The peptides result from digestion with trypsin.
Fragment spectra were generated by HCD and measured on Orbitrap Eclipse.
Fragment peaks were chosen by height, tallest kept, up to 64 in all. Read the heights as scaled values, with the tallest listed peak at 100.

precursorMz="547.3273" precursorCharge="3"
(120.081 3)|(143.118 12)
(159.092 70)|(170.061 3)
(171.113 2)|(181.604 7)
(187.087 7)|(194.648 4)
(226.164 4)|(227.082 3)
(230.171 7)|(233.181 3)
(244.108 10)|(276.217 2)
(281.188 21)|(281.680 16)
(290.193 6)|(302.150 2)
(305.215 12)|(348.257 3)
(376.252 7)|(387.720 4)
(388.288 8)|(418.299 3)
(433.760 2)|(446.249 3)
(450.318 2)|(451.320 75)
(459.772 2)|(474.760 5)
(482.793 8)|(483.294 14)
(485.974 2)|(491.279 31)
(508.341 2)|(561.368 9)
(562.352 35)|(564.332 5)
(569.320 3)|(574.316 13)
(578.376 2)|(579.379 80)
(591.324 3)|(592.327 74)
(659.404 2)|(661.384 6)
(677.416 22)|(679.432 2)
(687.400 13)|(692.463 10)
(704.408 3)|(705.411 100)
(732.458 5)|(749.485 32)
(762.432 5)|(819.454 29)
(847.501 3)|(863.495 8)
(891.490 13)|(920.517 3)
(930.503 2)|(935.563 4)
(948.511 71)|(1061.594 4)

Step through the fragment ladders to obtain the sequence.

For the precursor at m/z 547.3273 in charge state 3+, the neutral mass is 1638.960 Da.

Beginning at water plus a proton (19.018), read the y ions from the C-terminus:
y1 451.320: +432.302 = K(+304.21)
y2 579.379: +128.059 = Q
y3 692.463: +113.084 = L/I
y4 749.485: +57.022 = G
y5 935.563: +186.078 = W
Beyond the last y ion, up to the whole peptide (MH+): 704.40 = residues not identified by this step

The b ladder begins at 1.007 (a proton) and is read from the N-terminus:
b1 376.252: +375.245 = A with the terminal +304.21
b2 491.279: +115.027 = D
b3 592.327: +101.048 = T
b4 705.411: +113.084 = L/I
b5 891.490: +186.079 = W
b6 948.511: +57.021 = G
b7 1061.594: +113.083 = L/I
Step from the last b ion to MH+ less water: 560.36 = a gap consistent with K(+304.21) + Q

It matches [TMTpro]-ADTLWGIQK[TMTpro], which is 1638.959 Da by calculation. Caveat: nothing in these steps tells L from I.

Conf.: firm
Marked peaks: 143.12 is internal GI-CO, 159.09 is Imm-W, 171.11 is internal GI, 226.16 is y(1)++, 244.11 is internal WG, 281.68 is y(2)-NH3++, 290.19 is y(2)++, 305.22 is tag ion, 348.26 is a(1)+, 376.25 is b(1)+, 451.32 is y(1)+, 459.77 is y(5)-NH3++, 491.28 is b(2)+, 561.37 is y(2)-H2O+, 562.35 is y(2)-NH3+, 564.33 is a(3)+, 574.32 is b(3)-H2O+, 579.38 is y(2)+, 592.33 is b(3)+, 677.42 is a(4)+, 687.40 is b(4)-H2O+, 692.46 is y(3)+, 705.41 is b(4)+, 732.46 is y(4)-NH3+, 749.49 is y(4)+, 863.50 is a(5)+, 891.49 is b(5)+, 920.52 is a(6)+, 930.50 is b(6)-H2O+, 935.56 is y(5)+, 948.51 is b(6)+, 1061.59 is b(7)+